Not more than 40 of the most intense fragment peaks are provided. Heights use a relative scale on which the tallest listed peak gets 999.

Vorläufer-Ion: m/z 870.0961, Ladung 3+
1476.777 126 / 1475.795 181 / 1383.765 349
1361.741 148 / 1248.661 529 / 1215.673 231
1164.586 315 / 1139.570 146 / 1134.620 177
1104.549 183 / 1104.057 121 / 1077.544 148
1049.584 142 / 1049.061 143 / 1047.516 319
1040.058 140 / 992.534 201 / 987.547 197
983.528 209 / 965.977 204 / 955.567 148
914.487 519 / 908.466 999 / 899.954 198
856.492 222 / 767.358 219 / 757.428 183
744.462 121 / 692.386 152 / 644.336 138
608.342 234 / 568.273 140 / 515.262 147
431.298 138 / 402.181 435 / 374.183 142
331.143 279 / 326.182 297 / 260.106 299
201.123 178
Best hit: AGMAAIYDPDQNINFNELAEGVKK
Estimated confidence: confident, 99%
Other contenders: none in contention
Formula: C114H178N30O38S | Precursor error: +1.0 ppm | Bonds covered: 13 of 23 | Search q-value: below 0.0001 | From protein: Very long-chain fatty acid transport protein (100119540, A0A7M7H2M5) | Measured neutral mass: 2607.266 Da
Fragment matches: 260.106 [b3] | 331.143 [b4] | 374.183 [a5] | 402.181 [b5] | 431.298 [y4] | 515.262 [b6] | 568.273 [int. PDQNI] | 744.462 [y7] | 899.954 [y16-NH3++] | 908.466 [y16++] | 965.977 [y17++] | 987.547 [y9] | 1047.516 [y18++] | 1104.057 [y19++] | 1104.549 [y19++ isotope] | 1134.620 [y10] | 1139.570 [y20++] | 1248.661 [y11] | 1361.741 [y12] | 1475.795 [y13]

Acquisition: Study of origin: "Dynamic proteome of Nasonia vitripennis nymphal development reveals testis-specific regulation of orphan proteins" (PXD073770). Taxonomy: Nasonia vitripennis. Digestion of the proteins employed trypsin. Instrument for these spectra: Q Exactive HF.